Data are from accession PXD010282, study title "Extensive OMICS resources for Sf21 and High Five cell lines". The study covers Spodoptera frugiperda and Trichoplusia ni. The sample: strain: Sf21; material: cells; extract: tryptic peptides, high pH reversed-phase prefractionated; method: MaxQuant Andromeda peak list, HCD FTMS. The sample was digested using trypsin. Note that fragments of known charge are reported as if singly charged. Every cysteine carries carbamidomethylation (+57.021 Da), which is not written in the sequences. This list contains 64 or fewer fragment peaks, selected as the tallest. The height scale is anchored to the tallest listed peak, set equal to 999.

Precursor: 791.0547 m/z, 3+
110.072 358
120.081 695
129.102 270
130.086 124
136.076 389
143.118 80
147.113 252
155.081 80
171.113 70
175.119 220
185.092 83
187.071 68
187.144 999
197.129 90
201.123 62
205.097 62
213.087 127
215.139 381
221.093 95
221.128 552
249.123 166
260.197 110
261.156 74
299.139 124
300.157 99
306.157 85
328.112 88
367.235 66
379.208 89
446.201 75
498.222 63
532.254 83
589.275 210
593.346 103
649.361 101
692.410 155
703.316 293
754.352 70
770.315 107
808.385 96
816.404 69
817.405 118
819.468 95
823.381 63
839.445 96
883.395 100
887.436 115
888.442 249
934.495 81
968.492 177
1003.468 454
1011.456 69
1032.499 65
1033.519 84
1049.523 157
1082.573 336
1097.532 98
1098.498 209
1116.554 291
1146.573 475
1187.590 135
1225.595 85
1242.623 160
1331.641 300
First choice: TLLQHVM[+15.9949]EEQPDDGIM[+15.9949]EILK
Confidence: near certain, 99%
Calculated mass: 2370.1447 Da | Precursor mass error: -1.0 ppm | Backbone bonds with an ion: 14 of 19 | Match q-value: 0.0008 | Measured neutral mass: 2370.142 Da | Order not shown by the fragments: T1-L2, L3-H5, G14-I15, M16-E17
Assigned peaks: 110.072 = immonium H | 129.102 = y1-H2O+ | 130.086 = y1-NH3+ | 147.113 = y1+ | 187.144 = y3++ | 197.129 = b2-H2O+ | 215.139 = b2+ | 260.197 = y2+ | 328.112 = internal PDD | 379.208 = internal LQH | 498.222 = internal PDDGI | 593.346 = b5+ | 649.361 = y5+ | 692.410 = b6+ | 819.468 = y7+ | 839.445 = b7+ | 934.495 = y8+ | 968.492 = b8+ | 1032.499 = y9-NH3+ | 1049.523 = y9+ | 1082.573 = y10-CH4SO+ | 1097.532 = b9+ | 1146.573 = y10+ | 1225.595 = b10+